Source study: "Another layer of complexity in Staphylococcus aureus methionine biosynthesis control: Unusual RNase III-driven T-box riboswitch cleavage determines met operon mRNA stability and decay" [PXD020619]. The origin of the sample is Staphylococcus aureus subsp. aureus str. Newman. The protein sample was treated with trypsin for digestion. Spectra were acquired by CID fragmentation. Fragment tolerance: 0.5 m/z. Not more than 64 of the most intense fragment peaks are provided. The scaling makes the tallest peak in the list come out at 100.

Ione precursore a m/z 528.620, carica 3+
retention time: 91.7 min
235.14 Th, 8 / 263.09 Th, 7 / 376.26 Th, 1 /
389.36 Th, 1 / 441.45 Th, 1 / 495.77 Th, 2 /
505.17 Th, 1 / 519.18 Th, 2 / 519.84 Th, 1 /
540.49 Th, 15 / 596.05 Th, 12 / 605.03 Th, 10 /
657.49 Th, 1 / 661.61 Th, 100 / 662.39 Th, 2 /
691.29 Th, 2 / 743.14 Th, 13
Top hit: VYIEPLTHDFIAR[Label:13C(6)15N(4)] (confidence 90%)
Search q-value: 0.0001
Order not shown by the fragments: P5-R13
Fragment annotation:
235.14 Th, 8 a2 / 263.09 Th, 7 b2 / 376.26 Th, 1 unassigned /
389.36 Th, 1 unassigned / 441.45 Th, 1 unassigned / 495.77 Th, 2 unassigned /
505.17 Th, 1 unassigned / 519.18 Th, 2 unassigned / 519.84 Th, 1 unassigned /
540.49 Th, 15 y9++ / 596.05 Th, 12 y10-H2O++ / 605.03 Th, 10 y10++ /
657.49 Th, 1 unassigned / 661.61 Th, 100 y11++ / 662.39 Th, 2 unassigned /
691.29 Th, 2 unassigned / 743.14 Th, 13 y12++